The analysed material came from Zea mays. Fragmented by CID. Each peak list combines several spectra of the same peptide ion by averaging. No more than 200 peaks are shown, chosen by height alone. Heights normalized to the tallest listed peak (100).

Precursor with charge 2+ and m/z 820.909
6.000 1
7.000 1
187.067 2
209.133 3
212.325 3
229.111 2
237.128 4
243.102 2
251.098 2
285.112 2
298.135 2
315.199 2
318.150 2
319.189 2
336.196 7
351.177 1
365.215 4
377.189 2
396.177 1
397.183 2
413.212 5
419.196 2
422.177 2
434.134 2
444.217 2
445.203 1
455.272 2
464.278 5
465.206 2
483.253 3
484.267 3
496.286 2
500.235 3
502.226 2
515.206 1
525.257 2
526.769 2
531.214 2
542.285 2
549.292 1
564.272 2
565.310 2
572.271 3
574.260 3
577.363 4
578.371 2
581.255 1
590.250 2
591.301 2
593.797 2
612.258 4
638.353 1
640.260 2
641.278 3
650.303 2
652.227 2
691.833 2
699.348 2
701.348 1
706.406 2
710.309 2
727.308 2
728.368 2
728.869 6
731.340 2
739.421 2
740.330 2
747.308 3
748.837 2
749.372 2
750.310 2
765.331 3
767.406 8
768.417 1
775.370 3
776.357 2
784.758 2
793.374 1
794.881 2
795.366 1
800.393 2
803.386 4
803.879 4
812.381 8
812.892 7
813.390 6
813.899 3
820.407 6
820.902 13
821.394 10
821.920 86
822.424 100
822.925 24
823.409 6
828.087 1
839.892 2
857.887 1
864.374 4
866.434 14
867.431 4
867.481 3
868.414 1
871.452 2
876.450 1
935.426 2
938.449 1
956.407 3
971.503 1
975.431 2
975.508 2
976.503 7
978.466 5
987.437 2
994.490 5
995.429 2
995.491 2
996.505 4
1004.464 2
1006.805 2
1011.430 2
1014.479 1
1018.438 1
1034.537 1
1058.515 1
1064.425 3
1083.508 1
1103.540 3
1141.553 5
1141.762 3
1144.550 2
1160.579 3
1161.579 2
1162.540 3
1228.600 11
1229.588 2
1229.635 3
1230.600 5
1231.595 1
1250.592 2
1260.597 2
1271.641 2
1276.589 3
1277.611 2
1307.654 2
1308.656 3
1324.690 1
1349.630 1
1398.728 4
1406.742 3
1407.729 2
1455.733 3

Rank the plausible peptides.
GQGK[Acetyl]SFQC[Carbamidomethyl]ELVFAK
Assignment confidence: 0.90
Lower-ranked matches: [Acetyl]-GQGKSFQC[Carbamidomethyl]ELVFAK (prob. 0.10)
Localization is not certain.

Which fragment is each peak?
243.102 is b3+, 365.215 is y3+, 396.177 is b4-NH3+, 413.212 is b4+, 464.278 is y4+, 500.235 is b5+, 502.226 is int. C[Carbamidomethyl]ELV, 531.214 is int. QC[Carbamidomethyl]EL, 577.363 is y5+, 578.371 is y5+ isotope, 706.406 is y6+, 728.368 is y12++, 775.370 is b7+, 812.381 is prec-NH3++, 812.892 is prec-NH3++ isotope, 813.390 is prec-NH3++ 2nd isotope, 813.899 is prec-NH3++ 3rd isotope, 820.902 is prec++, 821.394 is prec++ isotope, 866.434 is y7+, 867.431 is y7+ isotope, 935.426 is b8+, 976.503 is y8-H2O+, 994.490 is y8+, 995.491 is y8+ isotope, 1064.425 is b9+, 1141.553 is y9+, 1228.600 is y10+, 1229.588 is y10+ isotope, 1276.589 is b11+, 1277.611 is b11+ isotope, 1398.728 is y11+, 1455.733 is y12+

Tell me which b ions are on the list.
b3, b4, b5, b7, b8, b9 and b11.

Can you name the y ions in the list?
y3, y4, y5, y6, y7, y8, y9, y10, y11 and y12.

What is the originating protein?
Ribulose bisphosphate carboxylase/oxygenase activase, chloroplastic (RCA1, Q9ZT00), residues 164 to 177.